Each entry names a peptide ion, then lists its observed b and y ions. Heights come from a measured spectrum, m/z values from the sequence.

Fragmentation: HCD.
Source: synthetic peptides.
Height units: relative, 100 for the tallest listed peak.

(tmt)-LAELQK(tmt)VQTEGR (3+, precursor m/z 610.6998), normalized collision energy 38
175.119 (28) <y1>
232.140 (100) <y2>
343.254 (34) <b1>
361.183 (6) <y3>
414.291 (16) <b2>
462.231 (9) <y4>
523.811 (7) <y7 2+>
543.334 (36) <b3>
571.371 (57) <b6 2+>
587.841 (8) <y8 2+>
590.289 (12) <y5>
620.905 (39) <b7 2+>
644.383 (27) <y9 2+>
656.418 (13) <b4>
684.934 (30) <b8 2+>
689.358 (11) <y6>
708.904 (8) <y10 2+>
735.458 (12) <b9 2+>
744.423 (34) <y11 2+>
784.477 (8) <b5>
799.980 (29) <b10 2+>
828.490 (22) <b11 2+>
1046.616 (2) <y7>
1174.674 (1) <y8>
1287.758 (1) <y9>

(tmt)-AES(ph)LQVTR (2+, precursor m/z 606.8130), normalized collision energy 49
175.119 (100) <y1>
276.167 (20) <y2>
301.207 (37) <b1>
375.235 (10) <y3>
430.250 (44) <b2>
503.294 (6) <y4>
616.378 (10) <y5>

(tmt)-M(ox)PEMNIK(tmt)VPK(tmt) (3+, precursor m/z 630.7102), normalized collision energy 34
377.206 (43) <b1>
465.331 (14) <y4 2+>
473.328 (100) <y2>
521.873 (14) <y5 2+>
572.397 (14) <y3>
644.415 (14) <y7 2+>
659.867 (14) <b7 2+>
757.462 (71) <y9 2+>

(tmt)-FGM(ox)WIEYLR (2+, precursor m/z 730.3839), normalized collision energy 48
175.119 (100) <y1>
288.203 (13) <y2>
377.239 (29) <b1>
434.260 (45) <b2>
451.266 (41) <y3>
580.309 (8) <y4>
581.295 (16) <b3>
693.393 (6) <y5>
767.375 (6) <b4>
879.472 (7) <y6>
880.459 (4) <b5>
1009.501 (1) <b6>

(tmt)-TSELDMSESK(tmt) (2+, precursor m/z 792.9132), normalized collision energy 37
331.218 (33) <b1>
376.276 (29) <y1>
418.250 (18) <b2>
463.308 (46) <y2>
547.292 (56) <b3>
592.350 (17) <y3>
660.377 (20) <b4>
679.382 (31) <y4>
775.404 (100) <b5>
810.423 (53) <y5>
906.444 (18) <b6>
925.450 (21) <y6>
993.476 (14) <b7>
1038.534 (15) <y7>
1122.519 (17) <b8>
1167.576 (5) <y8>
1209.551 (7) <b9>
1254.609 (14) <y9>

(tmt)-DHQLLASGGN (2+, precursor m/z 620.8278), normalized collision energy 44
133.061 (50) <y1>
190.082 (20) <y2>
247.104 (9) <y3>
334.136 (5) <y4>
345.197 (57) <b1>
454.264 (23) <b6 2+>
482.256 (100) <b2>
610.315 (52) <b3>
723.399 (16) <b4>
836.483 (2) <b5>

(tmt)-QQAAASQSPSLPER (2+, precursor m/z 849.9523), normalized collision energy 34
175.119 (60) <y1>
358.229 (100) <b1>
401.214 (60) <y3>
486.287 (80) <b2>
557.324 (60) <b3>
628.362 (60) <b4>
698.383 (40) <y6>
699.399 (60) <b5>
785.415 (20) <y7>
786.431 (40) <b6>
914.489 (40) <b7>
1000.506 (40) <y9>
1001.521 (60) <b8>
1071.543 (20) <y10>
1142.580 (40) <y11>
1213.617 (20) <y12>
1298.690 (20) <b11>
1341.676 (20) <y13>

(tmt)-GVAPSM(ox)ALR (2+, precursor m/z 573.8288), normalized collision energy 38
175.119 (100) <y1>
287.192 (28) <b1>
288.203 (13) <y2>
359.240 (12) <y3>
386.260 (49) <b2>
457.297 (88) <b3>
554.350 (3) <b4>
641.382 (25) <b5>
690.360 (6) <y6>
761.397 (6) <y7>
788.417 (8) <b6>
859.455 (13) <b7>
860.466 (6) <y8>
972.539 (5) <b8>